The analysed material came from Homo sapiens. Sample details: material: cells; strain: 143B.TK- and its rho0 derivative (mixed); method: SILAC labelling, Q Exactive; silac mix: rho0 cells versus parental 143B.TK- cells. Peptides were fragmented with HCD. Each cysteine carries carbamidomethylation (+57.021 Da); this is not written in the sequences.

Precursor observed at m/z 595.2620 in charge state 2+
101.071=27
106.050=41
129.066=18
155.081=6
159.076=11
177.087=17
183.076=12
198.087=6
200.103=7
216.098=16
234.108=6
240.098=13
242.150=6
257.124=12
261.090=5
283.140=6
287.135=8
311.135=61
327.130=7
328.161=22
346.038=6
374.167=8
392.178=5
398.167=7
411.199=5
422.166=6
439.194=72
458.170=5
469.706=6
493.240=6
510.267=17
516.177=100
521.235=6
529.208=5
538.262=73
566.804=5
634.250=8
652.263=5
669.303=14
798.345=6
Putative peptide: [Gln->pyro-Glu]-QAQQVMEGTGAS (confidence 99%)
Elemental formula: C47H76N14O20S; Error: +1.1 ppm; Matched intensity: 74%; Protein: CCR4-NOT transcription complex subunit 1 (CNOT1, A5YKK6); Protein positions: 2365-2376; Measured neutral mass: 1188.509 Da
What each peak is: imm(Q) 101.071, y1+ 106.050, GA internal 129.066, a2+ 155.081, y2-H2O+ 159.076, y2+ 177.087, b2+ 183.076, AQ internal 200.103, y3-H2O+ 216.098, y3+ 234.108, QQ internal 257.124, ME internal 261.090, a3+ 283.140, GTGA internal 287.135, b3+ 311.135, AQQ internal 328.161, y5-H2O+ 374.167, y5+ 392.178, a4+ 411.199, b4-NH3+ 422.166, b4+ 439.194, a5+ 510.267, b5-NH3+ 521.235, b5+ 538.262, y7-H2O+ 634.250, y7+ 652.263, b6+ 669.303, b7+ 798.345